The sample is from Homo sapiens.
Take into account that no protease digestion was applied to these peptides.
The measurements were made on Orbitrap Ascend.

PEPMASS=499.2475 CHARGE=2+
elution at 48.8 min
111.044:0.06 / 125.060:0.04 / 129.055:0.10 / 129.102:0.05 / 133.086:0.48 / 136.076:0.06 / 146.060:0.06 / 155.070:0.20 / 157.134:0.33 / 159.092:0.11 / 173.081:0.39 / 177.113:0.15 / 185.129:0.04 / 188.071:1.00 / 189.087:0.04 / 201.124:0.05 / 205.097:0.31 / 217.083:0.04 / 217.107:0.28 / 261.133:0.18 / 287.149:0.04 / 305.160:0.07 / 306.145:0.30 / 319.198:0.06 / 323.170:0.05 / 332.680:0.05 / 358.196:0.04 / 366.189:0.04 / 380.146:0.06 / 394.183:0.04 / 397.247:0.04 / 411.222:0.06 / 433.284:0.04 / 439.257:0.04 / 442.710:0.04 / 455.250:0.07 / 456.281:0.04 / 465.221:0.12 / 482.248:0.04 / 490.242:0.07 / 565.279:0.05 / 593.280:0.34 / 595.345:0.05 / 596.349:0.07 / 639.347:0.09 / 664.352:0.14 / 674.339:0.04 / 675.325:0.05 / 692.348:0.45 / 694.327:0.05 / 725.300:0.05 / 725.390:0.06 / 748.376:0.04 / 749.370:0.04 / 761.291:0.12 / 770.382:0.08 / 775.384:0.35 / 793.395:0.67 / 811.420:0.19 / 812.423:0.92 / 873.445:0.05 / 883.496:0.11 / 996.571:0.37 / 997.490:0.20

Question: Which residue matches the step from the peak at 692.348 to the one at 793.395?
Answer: The observed gap, 101.047, agrees with the residue mass of threonine (T), 101.048.

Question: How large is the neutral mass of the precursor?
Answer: M = (m/z − 1.00728) × 2 = 996.480 Da.

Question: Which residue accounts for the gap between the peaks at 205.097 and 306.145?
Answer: Observed 101.048, residue mass 101.048, matched to threonine (T).

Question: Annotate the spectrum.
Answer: y1 +W = 205.097, y2 +T = 306.145, b4 = 394.183, b5 +A = 465.221, b6 +Q = 593.280, b7 +V = 692.348, b8 +T = 793.395, b7-H2O = 674.339, b7-NH3 = 675.325, b8-H2O = 775.384, a4 = 366.189, a7 = 664.352, parent-H2O++ = 490.242, parent = 997.490, imm W = 159.092

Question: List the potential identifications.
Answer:
1) GQAHAQVTW (confident, 99%)

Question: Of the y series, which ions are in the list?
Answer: y1 and y2.

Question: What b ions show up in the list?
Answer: b4, b5, b6, b7 and b8.